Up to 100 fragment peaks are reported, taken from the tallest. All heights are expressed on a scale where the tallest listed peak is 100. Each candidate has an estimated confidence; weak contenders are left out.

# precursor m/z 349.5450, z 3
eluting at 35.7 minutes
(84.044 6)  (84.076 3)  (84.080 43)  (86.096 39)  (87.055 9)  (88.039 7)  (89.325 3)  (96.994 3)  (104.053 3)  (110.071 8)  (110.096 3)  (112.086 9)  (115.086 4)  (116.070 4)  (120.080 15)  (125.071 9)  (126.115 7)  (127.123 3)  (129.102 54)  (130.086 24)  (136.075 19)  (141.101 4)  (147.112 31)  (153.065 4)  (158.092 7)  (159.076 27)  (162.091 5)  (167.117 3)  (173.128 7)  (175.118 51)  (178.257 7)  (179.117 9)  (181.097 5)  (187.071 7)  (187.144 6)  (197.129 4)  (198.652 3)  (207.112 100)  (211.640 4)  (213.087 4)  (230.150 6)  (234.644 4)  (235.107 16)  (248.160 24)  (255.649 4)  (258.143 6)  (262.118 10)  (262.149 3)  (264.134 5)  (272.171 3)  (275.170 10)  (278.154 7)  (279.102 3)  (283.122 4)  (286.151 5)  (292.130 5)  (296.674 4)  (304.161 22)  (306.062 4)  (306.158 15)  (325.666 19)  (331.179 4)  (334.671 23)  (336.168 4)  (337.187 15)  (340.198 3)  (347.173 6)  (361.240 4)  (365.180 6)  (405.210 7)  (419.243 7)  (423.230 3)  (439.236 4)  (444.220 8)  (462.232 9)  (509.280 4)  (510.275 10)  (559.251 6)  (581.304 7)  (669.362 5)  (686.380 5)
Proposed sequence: KKLDSNITK (probable)
PTMs: none | Theoretical neutral mass: 1045.6132 Da | Explained intensity: 29% | Cleavages seen: 4 of 8 | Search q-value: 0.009 | Measured neutral mass: 1045.613 Da
Annotation: 129.102 = b2++, 84.080 = imm. K-NH3, 86.096 = imm. L/I, 147.112 = y1, 130.086 = y1-NH3, 248.160 = y2, 87.055 = imm. N, 88.039 = imm. D, 230.150 = y2-H2O, 686.380 = b6, 361.240 = y3, 234.644 = b4-NH3++, 116.070 = y2-NH3++

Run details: Conditions of this sample: organism: Saccharomyces cerevisiae. Proteins were cut into peptides with trypsin. The peptide ions were fragmented by HCD.